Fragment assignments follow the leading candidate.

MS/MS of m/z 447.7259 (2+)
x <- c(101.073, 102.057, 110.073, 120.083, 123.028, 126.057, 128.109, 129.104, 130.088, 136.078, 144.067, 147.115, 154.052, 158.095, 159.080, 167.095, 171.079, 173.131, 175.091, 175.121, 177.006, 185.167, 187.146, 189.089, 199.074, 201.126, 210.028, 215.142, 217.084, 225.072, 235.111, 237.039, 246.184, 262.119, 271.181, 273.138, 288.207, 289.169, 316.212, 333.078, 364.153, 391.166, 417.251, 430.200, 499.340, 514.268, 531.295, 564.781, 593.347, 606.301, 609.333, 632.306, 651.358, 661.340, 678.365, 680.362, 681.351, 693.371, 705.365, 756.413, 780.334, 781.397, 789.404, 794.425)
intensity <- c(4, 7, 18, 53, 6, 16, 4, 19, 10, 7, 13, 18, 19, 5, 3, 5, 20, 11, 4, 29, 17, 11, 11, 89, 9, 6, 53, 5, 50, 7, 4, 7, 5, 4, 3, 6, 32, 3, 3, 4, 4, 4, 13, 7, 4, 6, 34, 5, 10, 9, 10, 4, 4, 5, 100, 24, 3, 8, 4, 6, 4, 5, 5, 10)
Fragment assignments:
678.365	y5+
189.089	a2+
120.083	imm F
217.084	b2+
531.295	y4+
288.207	y2+
175.121	y1+
417.251	y3+
199.074	b2-H2O+
102.057	imm E
514.268	y4-NH3+
661.340	y5-NH3+
158.095	y1-NH3+
789.404	y6-H2O+
391.166	internal EFN
364.153	b3+
271.181	y2-NH3+
Candidate sequences:
#1 SEFNEIR 99%
PTMs: none | Formula: C38H59N11O14 | Theoretical neutral mass: 893.4243 Da | Precursor mass error: +14.5 ppm | Intensity explained: 50% | Bonds covered: 5 of 6 | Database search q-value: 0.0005 | Observed mass: 893.437 Da | Order not fixed by the main ion series: S1-E2

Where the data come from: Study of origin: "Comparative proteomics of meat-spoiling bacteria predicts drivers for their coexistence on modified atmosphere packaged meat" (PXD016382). Sample conditions: material: bacterial cells; medium: meat simulation medium; time: exponential growth phase. Protease: trypsin. Spectra were acquired by HCD fragmentation; the instrument was Q Exactive HF-X.